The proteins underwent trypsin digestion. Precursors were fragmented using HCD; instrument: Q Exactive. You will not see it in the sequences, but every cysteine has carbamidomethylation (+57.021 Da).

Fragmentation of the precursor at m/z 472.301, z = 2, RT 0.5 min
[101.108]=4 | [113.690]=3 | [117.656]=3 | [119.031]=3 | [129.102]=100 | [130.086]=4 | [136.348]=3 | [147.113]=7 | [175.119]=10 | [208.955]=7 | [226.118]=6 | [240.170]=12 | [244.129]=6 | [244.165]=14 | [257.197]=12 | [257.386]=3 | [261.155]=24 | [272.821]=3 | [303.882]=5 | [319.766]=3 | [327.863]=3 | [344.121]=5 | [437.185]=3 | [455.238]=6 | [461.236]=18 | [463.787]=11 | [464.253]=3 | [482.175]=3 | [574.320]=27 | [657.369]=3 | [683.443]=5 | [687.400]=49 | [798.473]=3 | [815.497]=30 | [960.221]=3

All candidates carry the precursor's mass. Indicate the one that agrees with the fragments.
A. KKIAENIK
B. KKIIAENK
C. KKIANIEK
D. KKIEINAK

Choice B (KKIIAENK).

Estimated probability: 0.99
Marked peaks: 147.113 y1 | 261.155 y2 | 461.236 y4 | 574.320 y5 | 687.400 y6 | 815.497 y7 | 257.197 b2 | 683.443 b6 | 129.102 y1-18 | 130.086 y1-17 | 244.129 y2-17 | 798.473 y7-17 | 240.170 b2-17 | 101.108 a1 | 463.787 precursor-17^2